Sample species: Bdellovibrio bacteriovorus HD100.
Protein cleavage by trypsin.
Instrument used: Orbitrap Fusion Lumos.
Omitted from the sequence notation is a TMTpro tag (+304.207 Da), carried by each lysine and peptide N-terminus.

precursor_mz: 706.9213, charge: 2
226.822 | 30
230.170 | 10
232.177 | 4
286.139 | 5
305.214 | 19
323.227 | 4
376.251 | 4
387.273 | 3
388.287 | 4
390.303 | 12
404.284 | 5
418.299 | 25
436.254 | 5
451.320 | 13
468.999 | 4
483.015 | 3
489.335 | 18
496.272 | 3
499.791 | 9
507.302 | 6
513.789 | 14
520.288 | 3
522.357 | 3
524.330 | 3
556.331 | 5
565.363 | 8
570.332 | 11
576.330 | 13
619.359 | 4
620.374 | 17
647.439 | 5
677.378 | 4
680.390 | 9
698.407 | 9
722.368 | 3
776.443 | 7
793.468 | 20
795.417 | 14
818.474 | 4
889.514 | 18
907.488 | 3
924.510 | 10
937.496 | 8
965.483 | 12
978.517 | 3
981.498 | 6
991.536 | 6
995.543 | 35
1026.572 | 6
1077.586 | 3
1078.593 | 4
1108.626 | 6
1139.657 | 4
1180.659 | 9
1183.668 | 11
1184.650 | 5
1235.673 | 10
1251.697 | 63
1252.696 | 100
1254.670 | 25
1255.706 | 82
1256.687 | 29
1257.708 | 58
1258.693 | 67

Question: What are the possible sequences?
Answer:
#1 IAMPTAHLVR, 99%

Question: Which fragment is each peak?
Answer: {"305.214": "cleaved tag", "387.273": "y3", "390.303": "a1", "418.299": "b1", "489.335": "b2", "507.302": "y4-NH3", "513.789": "b7^2+", "520.288": "internal-PTAHL", "524.330": "y4", "570.332": "b8^2+", "619.359": "internal-PTAHLV", "620.374": "b3", "698.407": "precursor-NH3^2+", "776.443": "y7-NH3", "793.468": "y7", "818.474": "b5", "889.514": "b6", "907.488": "y8-NH3", "924.510": "y8", "978.517": "y9-NH3", "995.543": "y9", "1026.572": "b7", "1139.657": "b8"}

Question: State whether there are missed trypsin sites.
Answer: No, none.